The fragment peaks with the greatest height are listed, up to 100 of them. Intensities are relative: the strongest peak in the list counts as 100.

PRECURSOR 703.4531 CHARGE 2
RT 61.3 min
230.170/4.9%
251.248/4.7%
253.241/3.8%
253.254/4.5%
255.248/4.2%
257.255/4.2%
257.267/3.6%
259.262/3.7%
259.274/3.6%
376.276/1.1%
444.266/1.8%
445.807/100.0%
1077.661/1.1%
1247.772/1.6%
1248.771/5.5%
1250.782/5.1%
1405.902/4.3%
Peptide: (+229.16)-VDASAK(+229.16)K(+229.16)
Estimated probability: 90%
Mods: a TMT 6/10/11-plex tag on the N-terminus, a TMT 6/10/11-plex tag on K6 and a TMT 6/10/11-plex tag on K7; Chemical formula: C54[13C]12H115N12[15N]3O17; Monoisotopic mass: 1404.8909 Da; Backbone bonds with an ion: 3 of 6; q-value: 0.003; Measured neutral mass: 1404.892 Da; Order taken from the database: A3-K6
What each peak is: 230.17 [tag ion]; 1405.90 [p]; 444.27 [b2]; 376.28 [y1]; 1077.66 [y6]

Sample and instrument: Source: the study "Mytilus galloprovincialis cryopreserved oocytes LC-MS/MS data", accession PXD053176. Biological source: Mytilus galloprovincialis. The sample: material: oocytes; multiplexed conditions: seawater control, DMSO 1.5 M, ethylene glycol 1.5 M, each cryoprotectant with flash freezing or monitored slow freezing; fraction: 6. Digestion protease: trypsin. Acquisition was done on LTQ Orbitrap Elite.